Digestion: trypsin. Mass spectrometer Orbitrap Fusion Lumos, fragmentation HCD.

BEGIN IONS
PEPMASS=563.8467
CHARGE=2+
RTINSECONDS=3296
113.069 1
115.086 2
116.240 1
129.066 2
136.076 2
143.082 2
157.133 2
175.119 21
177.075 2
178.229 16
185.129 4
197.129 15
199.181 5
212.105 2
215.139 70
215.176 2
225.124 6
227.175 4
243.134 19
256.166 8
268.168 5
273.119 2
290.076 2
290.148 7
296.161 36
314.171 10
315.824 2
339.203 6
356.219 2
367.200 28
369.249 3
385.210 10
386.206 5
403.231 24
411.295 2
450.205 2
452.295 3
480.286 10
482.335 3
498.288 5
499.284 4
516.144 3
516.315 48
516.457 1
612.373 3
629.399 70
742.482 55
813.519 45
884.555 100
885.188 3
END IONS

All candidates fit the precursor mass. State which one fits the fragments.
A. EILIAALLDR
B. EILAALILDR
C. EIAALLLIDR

The peptide is EIAALLLIDR (C).

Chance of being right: 99%
Annotated peaks: 115.086 (internal AA-CO), 143.082 (internal AA), 157.133 (internal IA-CO), 175.119 (y1), 185.129 (internal IA), 199.181 (internal LL-CO), 215.139 (a2), 225.124 (b2-H2O), 227.175 (internal LL), 243.134 (b2), 256.166 (internal IAA), 273.119 (y2-NH3), 290.148 (y2), 296.161 (b3-H2O), 314.171 (b3), 367.200 (b4-H2O), 369.249 (internal IAAL), 385.210 (b4), 386.206 (y3-NH3), 403.231 (y3), 411.295 (internal ALLL), 480.286 (b5-H2O), 498.288 (b5), 499.284 (y4-NH3), 516.315 (y4), 612.373 (y5-NH3), 629.399 (y5), 742.482 (y6), 813.519 (y7), 884.555 (y8)